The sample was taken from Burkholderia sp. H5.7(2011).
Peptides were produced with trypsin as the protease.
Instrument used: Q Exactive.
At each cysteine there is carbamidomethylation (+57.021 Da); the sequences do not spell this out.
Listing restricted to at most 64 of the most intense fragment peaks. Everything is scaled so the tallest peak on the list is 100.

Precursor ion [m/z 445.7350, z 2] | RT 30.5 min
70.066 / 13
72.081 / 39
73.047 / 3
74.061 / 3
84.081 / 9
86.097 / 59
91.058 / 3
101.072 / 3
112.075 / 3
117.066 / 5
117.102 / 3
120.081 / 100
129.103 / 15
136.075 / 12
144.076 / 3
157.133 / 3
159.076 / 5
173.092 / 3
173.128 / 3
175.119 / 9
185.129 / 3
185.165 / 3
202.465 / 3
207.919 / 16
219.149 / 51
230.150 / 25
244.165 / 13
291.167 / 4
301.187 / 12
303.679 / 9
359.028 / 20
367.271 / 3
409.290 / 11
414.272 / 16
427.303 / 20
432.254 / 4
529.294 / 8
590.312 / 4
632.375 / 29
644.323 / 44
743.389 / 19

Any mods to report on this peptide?
No, none to report.

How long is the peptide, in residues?
Length: 8 residues.

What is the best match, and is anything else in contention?
FVDDLGPK
Conf.: 99%
Alternatives: none in contention

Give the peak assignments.
m/z 70.066: P immonium
m/z 72.081: V immonium
m/z 84.081: K-NH3 immonium
m/z 86.097: L/I immonium
m/z 120.081: F immonium
m/z 129.103: y1-H2O
m/z 219.149: a2
m/z 244.165: y2
m/z 301.187: y3
m/z 414.272: y4
m/z 529.294: y5
m/z 644.323: y6
m/z 743.389: y7

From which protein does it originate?
Uncharacterized protein (WJ33_02060, A0A103RUC3, Burkholderia ubonensis), residues 57 to 64; number of other genes with the same peptide: 3.

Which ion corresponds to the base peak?
The m/z 120.081 peak is F immonium, meaning the immonium ion of phenylalanine.